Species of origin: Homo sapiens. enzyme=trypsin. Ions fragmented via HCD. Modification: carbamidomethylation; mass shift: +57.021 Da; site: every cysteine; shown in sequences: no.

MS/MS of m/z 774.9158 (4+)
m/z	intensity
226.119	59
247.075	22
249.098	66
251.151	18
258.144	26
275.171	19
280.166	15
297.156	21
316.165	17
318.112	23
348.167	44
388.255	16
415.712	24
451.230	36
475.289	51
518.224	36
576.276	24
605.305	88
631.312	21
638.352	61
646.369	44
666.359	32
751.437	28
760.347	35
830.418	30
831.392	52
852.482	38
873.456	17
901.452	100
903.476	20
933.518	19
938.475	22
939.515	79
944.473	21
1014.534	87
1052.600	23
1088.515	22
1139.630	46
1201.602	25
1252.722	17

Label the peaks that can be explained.
m/z 275.171: y2 +QK
m/z 388.255: y3 +L
m/z 475.289: y4 +S
m/z 638.352: y5 +Y
m/z 751.437: y6 +L
m/z 852.482: y7 +T
m/z 939.515: y8 +S
m/z 1052.600: y9 +L
m/z 1139.630: y10 +S
m/z 1252.722: y11 +L
m/z 251.151: b2 +LH
m/z 605.305: b6
m/z 830.418: b8 +PQ
m/z 415.712: b8++
m/z 901.452: b9 +A
m/z 451.230: b9++
m/z 1014.534: b10 +L
m/z 258.144: y2-NH3
m/z 873.456: a9
m/z 226.119: int PQ
m/z 297.156: int PQA
m/z 316.165: int PAF
m/z 518.224: int PAFSD
m/z 631.312: int PAFSDL

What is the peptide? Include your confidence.
LHAGPEPQALPAFSDLEALSLSTLYSLQK
Match confidence: very strong

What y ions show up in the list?
y2, y3, y4, y5, y6, y7, y8, y9, y10 and y11.